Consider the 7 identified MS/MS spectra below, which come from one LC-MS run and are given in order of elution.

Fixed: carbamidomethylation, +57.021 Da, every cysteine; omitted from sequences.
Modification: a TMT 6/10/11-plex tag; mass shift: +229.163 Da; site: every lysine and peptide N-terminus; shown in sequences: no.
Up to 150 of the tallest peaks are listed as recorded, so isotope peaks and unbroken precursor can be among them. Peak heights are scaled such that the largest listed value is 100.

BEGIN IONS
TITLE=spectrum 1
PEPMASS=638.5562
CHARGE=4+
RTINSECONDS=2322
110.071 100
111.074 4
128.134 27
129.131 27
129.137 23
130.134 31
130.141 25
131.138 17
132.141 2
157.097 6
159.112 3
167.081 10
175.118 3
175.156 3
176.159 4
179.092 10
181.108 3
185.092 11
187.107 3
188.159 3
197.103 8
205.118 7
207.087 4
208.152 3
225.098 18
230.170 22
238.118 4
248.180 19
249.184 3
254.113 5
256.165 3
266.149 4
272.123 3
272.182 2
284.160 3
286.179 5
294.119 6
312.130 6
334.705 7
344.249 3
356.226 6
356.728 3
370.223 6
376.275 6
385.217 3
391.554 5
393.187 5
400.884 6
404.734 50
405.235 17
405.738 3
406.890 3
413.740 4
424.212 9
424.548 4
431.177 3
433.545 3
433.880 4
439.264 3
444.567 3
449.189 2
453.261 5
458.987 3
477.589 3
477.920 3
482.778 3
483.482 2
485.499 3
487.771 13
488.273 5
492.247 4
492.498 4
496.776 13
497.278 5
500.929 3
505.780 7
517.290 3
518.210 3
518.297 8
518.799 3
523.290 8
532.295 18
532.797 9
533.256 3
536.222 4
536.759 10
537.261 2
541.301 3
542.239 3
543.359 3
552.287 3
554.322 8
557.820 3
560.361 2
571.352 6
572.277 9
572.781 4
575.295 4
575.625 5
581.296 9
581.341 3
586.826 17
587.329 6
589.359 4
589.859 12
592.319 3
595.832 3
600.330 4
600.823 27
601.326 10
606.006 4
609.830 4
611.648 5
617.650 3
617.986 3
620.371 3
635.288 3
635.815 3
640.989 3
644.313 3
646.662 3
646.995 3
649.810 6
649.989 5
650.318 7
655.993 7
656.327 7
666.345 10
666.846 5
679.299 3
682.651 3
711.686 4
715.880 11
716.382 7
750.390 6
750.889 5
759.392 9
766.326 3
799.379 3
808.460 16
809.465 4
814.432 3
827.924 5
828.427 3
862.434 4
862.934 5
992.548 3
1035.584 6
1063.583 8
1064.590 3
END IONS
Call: RGQPAS[Phospho]PSAHMVSHSHSPSVVS
Probability: 98%
Peaks accounted for: 110.07 immonium H; 111.07 immonium H 13C; 128.13 tag reporter; 129.13 tag reporter; 129.14 tag reporter; 130.13 tag reporter; 130.14 tag reporter; 131.14 tag reporter; 132.14 tag reporter 13C; 157.10 internal PS-CO; 167.08 internal PS-H2O; 185.09 internal PS; 187.11 y_2-H2O; 197.10 internal SH-CO; 205.12 y_2; 207.09 internal SH-H2O; 225.10 internal SH; 230.17 tag ion; 254.11 internal SPS-H2O; 266.15 internal PSV-H2O; 272.12 internal SPS; 284.16 internal PSV; 286.18 b_3++; 294.12 internal SHS-H2O; 312.13 internal SHS; 334.71 b_4++; 370.22 b_5++; 393.19 internal PSAH; 404.73 b_6-H3PO4++; 405.24 b_6-H3PO4++ 13C; 405.74 b_6-H3PO4++ 13C2; 433.55 b_10+++; 433.88 b_10+++ 13C; 449.19 internal SHSH; 453.26 b_7-H3PO4++; 496.78 b_8-H3PO4++; 497.28 b_8-H3PO4++ 13C; 532.30 b_9-H3PO4++; 532.80 b_9-H3PO4++ 13C; 536.76 b_8-H2O++; 537.26 b_8-H2O++ 13C; 542.24 y_21++++; 543.36 a_3; 554.32 b_3-NH3; 571.35 b_3; 572.28 b_9-H2O++; 572.78 b_9-H2O++ 13C; 575.30 y_6; 600.82 b_10-H3PO4++; 601.33 b_10-H3PO4++ 13C; 649.81 b_10++; 650.32 b_10++ 13C; 666.35 b_11-H3PO4++; 666.85 b_11-H3PO4++ 13C; 715.88 b_12-H3PO4++; 716.38 b_12-H3PO4++ 13C; 759.39 b_13-H3PO4++; 799.38 y_8; 808.46 b_6-H3PO4; 809.47 b_6-H3PO4 13C; 827.92 b_14-H3PO4++; 828.43 b_14-H3PO4++ 13C; 992.55 b_8-H3PO4; 1063.58 b_9-H3PO4; 1064.59 b_9-H3PO4 13C

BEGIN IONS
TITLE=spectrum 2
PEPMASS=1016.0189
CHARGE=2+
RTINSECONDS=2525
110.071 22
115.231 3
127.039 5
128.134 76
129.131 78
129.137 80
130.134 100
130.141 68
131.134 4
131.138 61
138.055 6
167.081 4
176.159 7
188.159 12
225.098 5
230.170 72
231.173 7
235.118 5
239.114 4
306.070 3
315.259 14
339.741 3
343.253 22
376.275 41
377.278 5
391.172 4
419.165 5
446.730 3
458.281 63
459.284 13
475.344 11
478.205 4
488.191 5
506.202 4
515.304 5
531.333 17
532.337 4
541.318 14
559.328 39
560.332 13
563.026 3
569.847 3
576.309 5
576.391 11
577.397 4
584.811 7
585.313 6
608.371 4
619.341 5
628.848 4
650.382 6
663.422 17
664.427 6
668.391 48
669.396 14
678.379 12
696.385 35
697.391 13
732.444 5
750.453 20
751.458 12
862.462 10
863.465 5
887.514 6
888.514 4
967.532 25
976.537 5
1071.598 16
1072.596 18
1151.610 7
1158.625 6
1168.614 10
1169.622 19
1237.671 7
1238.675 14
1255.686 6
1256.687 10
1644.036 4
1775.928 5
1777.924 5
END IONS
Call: IDTHPS[Phospho]PSHSSTVK
Probability: 99%
Peaks accounted for: 110.07 immonium H; 128.13 tag reporter; 129.13 tag reporter; 129.14 tag reporter; 130.13 tag reporter; 130.14 tag reporter; 131.13 tag reporter; 131.14 tag reporter; 225.10 internal SH; 230.17 tag ion; 231.17 tag ion 13C; 235.12 internal HP; 239.11 internal TH; 315.26 a_1; 343.25 b_1; 376.28 y_1; 377.28 y_1 13C; 458.28 b_2; 459.28 b_2 13C; 475.34 y_2; 531.33 a_3; 532.34 a_3 13C; 541.32 b_3-H2O; 559.33 b_3; 560.33 b_3 13C; 576.39 y_3; 577.40 y_3 13C; 619.34 y_10-H3PO4++; 663.42 y_4; 664.43 y_4 13C; 668.39 a_4; 669.40 a_4 13C; 678.38 b_4-H2O; 696.39 b_4; 697.39 b_4 13C; 732.44 y_5-H2O; 750.45 y_5; 751.46 y_5 13C; 862.46 b_6-H3PO4; 863.47 b_6-H3PO4 13C; 887.51 y_6; 888.51 y_6 13C; 1071.60 y_8; 1072.60 y_8 13C; 1237.67 y_10-H3PO4

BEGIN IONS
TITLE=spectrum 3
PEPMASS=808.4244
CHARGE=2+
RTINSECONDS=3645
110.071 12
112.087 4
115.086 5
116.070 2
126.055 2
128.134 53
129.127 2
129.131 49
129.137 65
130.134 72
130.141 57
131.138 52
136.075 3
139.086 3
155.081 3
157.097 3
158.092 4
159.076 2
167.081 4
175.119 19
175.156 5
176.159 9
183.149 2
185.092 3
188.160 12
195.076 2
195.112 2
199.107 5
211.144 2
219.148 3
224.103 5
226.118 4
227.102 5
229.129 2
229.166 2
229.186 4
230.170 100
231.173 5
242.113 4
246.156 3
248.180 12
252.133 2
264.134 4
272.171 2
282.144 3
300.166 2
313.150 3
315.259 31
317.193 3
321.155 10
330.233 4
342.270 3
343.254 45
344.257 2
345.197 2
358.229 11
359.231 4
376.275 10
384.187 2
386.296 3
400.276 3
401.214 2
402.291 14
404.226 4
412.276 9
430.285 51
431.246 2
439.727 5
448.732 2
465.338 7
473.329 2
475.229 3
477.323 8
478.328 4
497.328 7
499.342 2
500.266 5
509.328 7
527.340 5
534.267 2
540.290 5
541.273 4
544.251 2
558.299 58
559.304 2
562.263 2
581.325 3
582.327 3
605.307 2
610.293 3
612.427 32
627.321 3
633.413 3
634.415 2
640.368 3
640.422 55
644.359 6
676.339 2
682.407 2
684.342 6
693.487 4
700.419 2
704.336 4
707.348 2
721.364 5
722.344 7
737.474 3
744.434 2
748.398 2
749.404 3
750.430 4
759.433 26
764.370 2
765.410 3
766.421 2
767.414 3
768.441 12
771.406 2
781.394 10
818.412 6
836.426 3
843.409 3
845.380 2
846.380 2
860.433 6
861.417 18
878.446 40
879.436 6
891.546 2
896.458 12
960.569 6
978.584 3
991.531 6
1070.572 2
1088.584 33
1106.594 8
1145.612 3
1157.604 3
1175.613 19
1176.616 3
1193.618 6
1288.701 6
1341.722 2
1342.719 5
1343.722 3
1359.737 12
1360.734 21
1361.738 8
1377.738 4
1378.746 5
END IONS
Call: LSPLPPGS[Phospho]PGSAAR
Probability: 99%
Peaks accounted for: 112.09 immonium R-NH3; 128.13 tag reporter; 129.13 tag reporter; 129.13 tag reporter; 129.14 tag reporter; 130.13 tag reporter; 130.14 tag reporter; 131.14 tag reporter; 155.08 internal PG; 157.10 internal SP-CO; 158.09 y_1-NH3; 159.08 internal SA; 167.08 internal SP-H2O; 175.12 y_1; 183.15 internal PL-CO; 185.09 internal SP; 195.11 internal PP; 211.14 internal PL; 224.10 internal PGS-H2O; 229.13 y_2-NH3; 230.17 tag ion; 231.17 tag ion 13C; 242.11 internal PGS; 246.16 y_2; 252.13 internal PPG; 300.17 y_3-NH3; 313.15 internal PGSA; 315.26 a_1; 317.19 y_3; 343.25 b_1; 344.26 b_1 13C; 384.19 internal PGSAA; 402.29 a_2; 404.23 y_4; 412.28 b_2-H2O; 430.29 b_2; 439.73 y_10-H3PO4++; 499.34 a_3; 509.33 b_3-H2O; 527.34 b_3; 540.29 y_6-H2O; 541.27 y_6-NH3; 558.30 y_6; 559.30 y_6 13C; 612.43 a_4; 627.32 y_7-H3PO4; 640.42 b_4; 684.34 y_8-H3PO4; 737.47 b_5; 759.43 precursor-H3PO4++; 781.39 y_9-H3PO4; 878.45 y_10-H3PO4; 891.55 b_7; 960.57 b_8-H3PO4; 991.53 y_11-H3PO4; 1088.58 y_12-H3PO4; 1175.61 y_13-H3PO4; 1176.62 y_13-H3PO4 13C

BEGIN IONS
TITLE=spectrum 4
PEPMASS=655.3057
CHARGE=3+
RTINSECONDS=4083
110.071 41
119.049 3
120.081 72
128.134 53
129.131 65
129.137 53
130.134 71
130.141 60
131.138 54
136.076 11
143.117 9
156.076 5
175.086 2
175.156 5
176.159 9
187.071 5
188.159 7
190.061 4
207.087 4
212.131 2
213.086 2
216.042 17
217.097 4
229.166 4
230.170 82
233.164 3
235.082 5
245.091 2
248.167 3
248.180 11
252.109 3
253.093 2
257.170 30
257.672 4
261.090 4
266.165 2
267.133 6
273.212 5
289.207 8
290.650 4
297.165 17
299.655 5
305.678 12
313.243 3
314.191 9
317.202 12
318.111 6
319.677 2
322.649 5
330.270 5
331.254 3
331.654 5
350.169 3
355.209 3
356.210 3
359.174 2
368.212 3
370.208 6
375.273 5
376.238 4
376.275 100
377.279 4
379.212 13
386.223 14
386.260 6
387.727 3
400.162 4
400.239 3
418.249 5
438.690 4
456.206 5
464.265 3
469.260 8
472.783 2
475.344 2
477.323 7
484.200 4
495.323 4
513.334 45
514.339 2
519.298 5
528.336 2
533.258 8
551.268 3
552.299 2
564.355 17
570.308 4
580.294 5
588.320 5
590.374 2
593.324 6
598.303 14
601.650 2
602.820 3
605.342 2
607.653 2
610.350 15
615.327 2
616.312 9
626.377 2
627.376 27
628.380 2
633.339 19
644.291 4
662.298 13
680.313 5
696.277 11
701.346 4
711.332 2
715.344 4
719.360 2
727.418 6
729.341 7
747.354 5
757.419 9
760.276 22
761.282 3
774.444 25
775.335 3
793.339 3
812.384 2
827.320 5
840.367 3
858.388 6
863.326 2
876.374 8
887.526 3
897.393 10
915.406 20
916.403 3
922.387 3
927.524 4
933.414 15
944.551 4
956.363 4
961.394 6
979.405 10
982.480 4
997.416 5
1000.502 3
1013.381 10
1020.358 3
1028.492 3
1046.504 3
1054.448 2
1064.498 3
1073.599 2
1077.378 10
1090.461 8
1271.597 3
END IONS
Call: SS[Phospho]M[Oxidation]EMEGIFNHK
Probability: 95%
Peaks accounted for: 110.07 immonium H; 120.08 immonium F; 128.13 tag reporter; 129.13 tag reporter; 129.14 tag reporter; 130.13 tag reporter; 130.14 tag reporter; 131.14 tag reporter; 187.07 internal EG; 230.17 tag ion; 252.11 internal NH; 257.17 y_2++; 257.67 y_2++ 13C; 261.09 internal EM; 289.21 a_1; 305.68 y_3-NH3++; 314.19 y_3++; 317.20 b_1; 318.11 internal MEG; 376.28 y_1; 377.28 y_1 13C; 379.21 y_4-NH3++; 386.22 b_2-H3PO4; 387.73 y_4++; 456.21 a_2; 464.27 y_6-NH3++; 472.78 y_6++; 484.20 b_2; 495.32 y_2-H2O; 513.33 y_2; 514.34 y_2 13C; 533.26 b_3-H3PO4; 602.82 y_8++; 610.35 y_3-NH3; 627.38 y_3; 628.38 y_3 13C; 662.30 b_4-H3PO4; 696.28 b_4-CH4SO; 757.42 y_4-NH3; 760.28 b_4; 761.28 b_4 13C; 774.44 y_4; 793.34 b_5-H3PO4; 827.32 b_5-CH4SO; 887.53 y_5; 922.39 b_6-H3PO4; 927.52 y_6-NH3; 944.55 y_6; 956.36 b_6-CH4SO; 979.41 b_7-H3PO4; 1013.38 b_7-CH4SO; 1020.36 b_6; 1073.60 y_7; 1077.38 b_7

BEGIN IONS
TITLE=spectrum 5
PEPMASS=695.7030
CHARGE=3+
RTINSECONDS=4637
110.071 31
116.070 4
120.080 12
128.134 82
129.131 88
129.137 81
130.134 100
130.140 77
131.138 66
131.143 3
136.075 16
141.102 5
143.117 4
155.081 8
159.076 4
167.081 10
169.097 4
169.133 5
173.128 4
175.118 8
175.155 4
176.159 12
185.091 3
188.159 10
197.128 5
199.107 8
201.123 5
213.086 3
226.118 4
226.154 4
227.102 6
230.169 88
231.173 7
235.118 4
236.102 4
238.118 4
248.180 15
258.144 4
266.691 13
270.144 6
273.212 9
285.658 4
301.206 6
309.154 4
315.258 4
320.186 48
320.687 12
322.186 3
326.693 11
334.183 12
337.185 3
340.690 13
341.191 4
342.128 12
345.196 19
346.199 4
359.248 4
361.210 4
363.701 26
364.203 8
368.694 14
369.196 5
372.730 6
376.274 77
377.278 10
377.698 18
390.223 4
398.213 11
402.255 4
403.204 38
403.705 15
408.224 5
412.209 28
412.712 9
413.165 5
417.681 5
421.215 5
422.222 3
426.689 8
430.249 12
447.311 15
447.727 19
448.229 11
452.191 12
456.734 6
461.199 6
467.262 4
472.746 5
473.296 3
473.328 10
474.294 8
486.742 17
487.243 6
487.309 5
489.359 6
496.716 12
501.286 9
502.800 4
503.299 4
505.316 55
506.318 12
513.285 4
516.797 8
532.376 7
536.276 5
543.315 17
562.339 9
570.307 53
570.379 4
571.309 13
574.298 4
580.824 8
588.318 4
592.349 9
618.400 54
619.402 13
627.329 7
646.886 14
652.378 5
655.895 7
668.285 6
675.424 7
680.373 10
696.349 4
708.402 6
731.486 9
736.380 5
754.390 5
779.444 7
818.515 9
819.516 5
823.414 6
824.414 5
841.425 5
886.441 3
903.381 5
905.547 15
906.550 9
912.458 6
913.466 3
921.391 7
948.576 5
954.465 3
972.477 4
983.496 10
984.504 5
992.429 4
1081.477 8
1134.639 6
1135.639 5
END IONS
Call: AEAS[Phospho]PSSAAVSSLIEK
Probability: 98%
Peaks accounted for: 128.13 tag reporter; 129.13 tag reporter; 129.14 tag reporter; 130.13 tag reporter; 130.14 tag reporter; 131.14 tag reporter; 131.14 tag reporter; 230.17 tag ion; 231.17 tag ion 13C; 258.14 internal AVS; 273.21 a_1; 301.21 b_1; 359.25 y_1-NH3; 376.27 y_1; 377.28 y_1 13C; 402.26 a_2; 430.25 b_2; 473.30 a_3; 487.31 y_2-H2O; 501.29 b_3; 505.32 y_2; 506.32 y_2 13C; 570.31 b_4-H3PO4; 571.31 b_4-H3PO4 13C; 618.40 y_3; 619.40 y_3 13C; 668.29 b_4; 731.49 y_4; 754.39 b_6-H3PO4; 818.52 y_5; 819.52 y_5 13C; 841.43 b_7-H3PO4; 905.55 y_6; 906.55 y_6 13C; 912.46 b_8-H3PO4; 913.47 b_8-H3PO4 13C; 921.39 b_7-H2O; 983.50 b_9-H3PO4; 984.50 b_9-H3PO4 13C; 992.43 b_8-H2O; 1081.48 b_9

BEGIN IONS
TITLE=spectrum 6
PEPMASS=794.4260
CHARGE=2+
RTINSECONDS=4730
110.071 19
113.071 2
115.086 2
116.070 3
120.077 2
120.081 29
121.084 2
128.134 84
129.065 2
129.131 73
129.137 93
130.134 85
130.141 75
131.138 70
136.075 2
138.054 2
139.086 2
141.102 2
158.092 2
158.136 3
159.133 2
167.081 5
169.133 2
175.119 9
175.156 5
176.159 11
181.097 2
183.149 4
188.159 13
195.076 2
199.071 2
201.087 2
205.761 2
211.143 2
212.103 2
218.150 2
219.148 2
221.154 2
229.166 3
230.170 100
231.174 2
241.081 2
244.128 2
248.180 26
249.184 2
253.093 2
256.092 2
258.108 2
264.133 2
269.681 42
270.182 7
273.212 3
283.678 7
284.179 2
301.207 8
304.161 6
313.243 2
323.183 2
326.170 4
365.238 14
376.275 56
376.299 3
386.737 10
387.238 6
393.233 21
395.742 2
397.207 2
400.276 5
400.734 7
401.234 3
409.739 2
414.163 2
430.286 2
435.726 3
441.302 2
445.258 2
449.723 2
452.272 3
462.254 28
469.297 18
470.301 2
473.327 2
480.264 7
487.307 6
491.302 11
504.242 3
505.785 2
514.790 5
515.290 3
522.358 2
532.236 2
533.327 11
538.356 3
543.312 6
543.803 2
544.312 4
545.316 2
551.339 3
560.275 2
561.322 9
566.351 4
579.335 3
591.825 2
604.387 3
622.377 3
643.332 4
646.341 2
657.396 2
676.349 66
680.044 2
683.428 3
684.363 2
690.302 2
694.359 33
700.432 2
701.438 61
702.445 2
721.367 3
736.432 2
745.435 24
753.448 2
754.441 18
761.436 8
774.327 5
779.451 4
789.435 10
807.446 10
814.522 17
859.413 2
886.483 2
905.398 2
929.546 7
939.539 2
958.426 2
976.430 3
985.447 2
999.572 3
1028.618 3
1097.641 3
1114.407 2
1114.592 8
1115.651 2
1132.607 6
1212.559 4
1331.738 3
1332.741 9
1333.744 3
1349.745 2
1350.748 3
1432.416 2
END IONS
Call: YS[Phospho]VDIPLDK
Probability: 99%
Peaks accounted for: 128.13 tag reporter; 129.13 tag reporter; 129.14 tag reporter; 130.13 tag reporter; 130.14 tag reporter; 131.14 tag reporter; 136.08 immonium Y; 230.17 tag ion; 231.17 tag ion 13C; 326.17 internal DIP; 365.24 a_1; 376.28 y_1; 393.23 b_1; 462.25 b_2-H3PO4; 491.30 y_2; 532.24 a_2; 561.32 b_3-H3PO4; 604.39 y_3; 676.35 b_4-H3PO4; 683.43 y_4-H2O; 701.44 y_4; 702.45 y_4 13C; 745.44 precursor-H3PO4++; 774.33 b_4; 789.44 b_5-H3PO4; 814.52 y_5; 886.48 b_6-H3PO4; 929.55 y_6; 999.57 b_7-H3PO4; 1028.62 y_7; 1097.64 y_8-H3PO4; 1114.59 b_8-H3PO4

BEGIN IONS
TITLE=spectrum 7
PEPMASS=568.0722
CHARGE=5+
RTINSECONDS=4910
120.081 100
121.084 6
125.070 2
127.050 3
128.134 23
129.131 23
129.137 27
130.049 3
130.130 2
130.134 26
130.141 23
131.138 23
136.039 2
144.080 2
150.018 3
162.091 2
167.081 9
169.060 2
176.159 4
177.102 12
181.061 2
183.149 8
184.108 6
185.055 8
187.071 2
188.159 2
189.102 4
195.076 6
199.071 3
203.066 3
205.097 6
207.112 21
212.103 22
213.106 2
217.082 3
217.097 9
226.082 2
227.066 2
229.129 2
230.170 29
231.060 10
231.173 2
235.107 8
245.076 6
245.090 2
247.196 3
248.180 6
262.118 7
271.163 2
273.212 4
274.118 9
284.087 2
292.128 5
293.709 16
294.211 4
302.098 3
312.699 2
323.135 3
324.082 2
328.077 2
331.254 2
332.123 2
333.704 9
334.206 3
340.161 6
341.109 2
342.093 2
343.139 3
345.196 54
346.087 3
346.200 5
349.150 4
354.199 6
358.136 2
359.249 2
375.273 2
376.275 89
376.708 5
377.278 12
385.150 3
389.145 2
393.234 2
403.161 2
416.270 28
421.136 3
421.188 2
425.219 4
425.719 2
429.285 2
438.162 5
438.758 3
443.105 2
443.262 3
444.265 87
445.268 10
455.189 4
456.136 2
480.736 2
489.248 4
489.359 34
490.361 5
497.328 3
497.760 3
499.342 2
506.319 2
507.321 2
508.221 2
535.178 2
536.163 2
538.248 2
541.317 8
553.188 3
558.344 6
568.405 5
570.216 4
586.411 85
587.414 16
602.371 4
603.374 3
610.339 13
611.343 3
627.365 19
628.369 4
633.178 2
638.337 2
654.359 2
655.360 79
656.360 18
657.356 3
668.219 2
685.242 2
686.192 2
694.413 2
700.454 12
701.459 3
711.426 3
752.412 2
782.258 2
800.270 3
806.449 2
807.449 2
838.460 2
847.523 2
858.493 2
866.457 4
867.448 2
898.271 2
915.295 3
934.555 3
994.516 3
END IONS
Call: DVPNPNQDDDDDEGFSFNPLK
Probability: 99%
Peaks accounted for: 120.08 immonium F; 121.08 immonium F 13C; 128.13 tag reporter; 129.13 tag reporter; 129.14 tag reporter; 130.13 tag reporter; 130.13 tag reporter; 130.14 tag reporter; 131.14 tag reporter; 169.06 internal EG-H2O; 177.10 internal GF-CO; 184.11 internal PN-CO; 187.07 internal EG; 203.07 internal DD-CO; 205.10 internal GF; 207.11 internal FS-CO; 212.10 internal PN; 213.11 internal PN 13C; 217.08 internal DE-CO; 217.10 internal FS-H2O; 227.07 internal DE-H2O; 230.17 tag ion; 231.06 internal DD; 231.17 tag ion 13C; 235.11 internal FS; 245.08 internal DE; 262.12 internal FN; 274.12 internal GFS-H2O; 284.09 internal DEG-H2O; 292.13 internal GFS; 293.71 y_3++; 294.21 y_3++ 13C; 302.10 internal DEG; 340.16 internal PNQ; 345.20 b_1; 346.09 internal DDD; 346.20 b_1 13C; 349.15 internal SFN; 358.14 internal NQD; 359.25 y_1-NH3; 376.28 y_1; 377.28 y_1 13C; 416.27 a_2; 444.27 b_2; 445.27 b_2 13C; 455.19 internal PNQD; 489.36 y_2; 490.36 y_2 13C; 541.32 b_3; 570.22 internal PNQDD; 586.41 y_3; 587.41 y_3 13C; 627.37 a_4; 628.37 a_4 13C; 638.34 b_4-NH3; 655.36 b_4; 656.36 b_4 13C; 685.24 internal PNQDDD; 700.45 y_4; 701.46 y_4 13C; 752.41 b_5; 838.46 a_6; 847.52 y_5; 866.46 b_6; 934.56 y_6; 994.52 b_7

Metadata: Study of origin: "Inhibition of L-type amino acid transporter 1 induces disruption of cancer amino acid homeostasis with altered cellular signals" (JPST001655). This one is from Homo sapiens. The sample: material: biliary tract cancer cells; strain: KKU-213; time: 30 min; extract: Fe(III)-IMAC phosphopeptide enrichment. Proteolysis was carried out with trypsin. Tandem mass spectra were obtained on Q Exactive.